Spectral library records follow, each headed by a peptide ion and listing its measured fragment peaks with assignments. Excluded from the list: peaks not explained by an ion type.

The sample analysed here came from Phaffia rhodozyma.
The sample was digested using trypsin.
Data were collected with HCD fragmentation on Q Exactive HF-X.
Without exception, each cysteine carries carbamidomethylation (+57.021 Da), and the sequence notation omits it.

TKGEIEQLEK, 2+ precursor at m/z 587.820
129.102 100 y1-H2O+
130.086 5 y1-NH3+
147.113 15 y1+
212.139 8 b2-H2O+
230.150 20 b2+
258.145 6 y2-H2O+
276.155 6 y2+
371.193 4 internal-IEQ
389.239 6 y3+
517.300 6 y4+
537.295 15 y9++
646.340 8 y5+
759.425 9 y6+
888.470 5 y7+
945.489 74 y8+
Confidence: 0.99